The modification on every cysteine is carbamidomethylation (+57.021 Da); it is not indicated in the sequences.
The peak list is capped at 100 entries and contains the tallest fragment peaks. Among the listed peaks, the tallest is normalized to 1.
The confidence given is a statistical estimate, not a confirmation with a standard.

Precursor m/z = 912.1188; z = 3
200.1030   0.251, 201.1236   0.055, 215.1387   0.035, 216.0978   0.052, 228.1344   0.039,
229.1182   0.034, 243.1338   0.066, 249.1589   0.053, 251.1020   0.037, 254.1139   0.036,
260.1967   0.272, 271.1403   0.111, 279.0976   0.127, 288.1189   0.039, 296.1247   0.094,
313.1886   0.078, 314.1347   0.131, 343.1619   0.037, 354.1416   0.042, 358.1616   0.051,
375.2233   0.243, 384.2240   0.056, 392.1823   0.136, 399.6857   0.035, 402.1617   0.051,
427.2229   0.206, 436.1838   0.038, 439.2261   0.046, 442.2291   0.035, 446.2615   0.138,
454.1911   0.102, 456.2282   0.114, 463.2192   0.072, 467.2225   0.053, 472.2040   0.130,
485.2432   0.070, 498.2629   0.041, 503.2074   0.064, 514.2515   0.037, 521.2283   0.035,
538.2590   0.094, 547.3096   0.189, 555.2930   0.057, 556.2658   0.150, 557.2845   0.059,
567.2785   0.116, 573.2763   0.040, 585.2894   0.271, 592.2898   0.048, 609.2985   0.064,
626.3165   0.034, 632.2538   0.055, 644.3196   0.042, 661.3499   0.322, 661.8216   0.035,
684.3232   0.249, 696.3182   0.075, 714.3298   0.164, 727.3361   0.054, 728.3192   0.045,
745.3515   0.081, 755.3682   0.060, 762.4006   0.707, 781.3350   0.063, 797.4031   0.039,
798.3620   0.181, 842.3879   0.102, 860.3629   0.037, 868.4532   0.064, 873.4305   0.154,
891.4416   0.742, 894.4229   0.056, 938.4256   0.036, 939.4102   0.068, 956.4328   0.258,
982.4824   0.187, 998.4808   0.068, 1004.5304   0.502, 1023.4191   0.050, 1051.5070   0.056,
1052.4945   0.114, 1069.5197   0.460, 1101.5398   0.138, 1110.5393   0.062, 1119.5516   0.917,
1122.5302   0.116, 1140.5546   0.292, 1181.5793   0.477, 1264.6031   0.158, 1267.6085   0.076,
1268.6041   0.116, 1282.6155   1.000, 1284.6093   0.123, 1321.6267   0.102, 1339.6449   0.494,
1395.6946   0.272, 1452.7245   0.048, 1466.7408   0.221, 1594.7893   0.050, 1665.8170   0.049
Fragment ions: 1282.6155: y11; 1119.5516: y10; 891.4416: y8; 762.4006: y7; 1004.5304: y9; 1339.6449: b13; 1069.5197: b10; 661.3499: y6; 1140.5546: b11; 260.1967: y2; 1395.6946: y12; 585.2894: b6; 956.4328: b9; 200.1030: internal AQ; 684.3232: internal PSELEQ; 375.2233: y3; 1466.7408: y13; 547.3096: y5; 714.3298: b7; 1264.6031: y11-H2O; 873.4305: y8-H2O; 1101.5398: y10-H2O; 446.2615: y4; 392.1823: internal LYD; 314.1347: internal PSE; 472.2040: b5; 279.0976: internal YD; 1268.6041: b12; 567.2785: b6-H2O; 1122.5302: b11-H2O; 1052.4945: b10-NH3; 271.1403: internal AQA; 1321.6267: b13-H2O; 454.1911: b5-H2O; 842.3879: b8; 296.1247: internal PSE-H2O; 313.1886: internal IAQ; 696.3182: b7-H2O; 463.2192: internal ALYD; 939.4102: b9-NH3; 243.1338: internal EL; 384.2240: internal IAQA; 1051.5070: b10-H2O; 201.1236: internal DL-CO; 216.0978: internal TN; 402.1617: internal NTAD; 358.1616: internal DLE; 1594.7893: y14; 1665.8170: y15; 1452.7245: b14; 644.3196: y6-NH3; 228.1344: a3; 288.1189: internal TAD; 251.1020: internal YD-CO; 343.1619: b4; 938.4256: b9-H2O; 215.1387: internal EL-CO; 229.1182: internal DL
Interpretation: ASPSELEQNIAQALYDLETNTADLK (secure, 99%)
Mods: none; Molecular formula: C117H188N30O45; Mass error: +0.0 ppm; Cleavages seen: 20 of 24; Taxon: Verticillium dahliae; Observed mass: 2733.335 Da

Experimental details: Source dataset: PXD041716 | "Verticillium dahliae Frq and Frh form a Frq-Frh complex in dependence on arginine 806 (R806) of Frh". The sample under study is from Verticillium dahliae JR2. Conditions of this sample: strain: JR2; material: mycelium; medium: simulated xylem medium; time: 2 days; extract: GFP pull-down eluate. The digestion used trypsin. Run on Q Exactive HF. Fragment m/z values are singly charged equivalents where a charge could be assigned, and as recorded otherwise.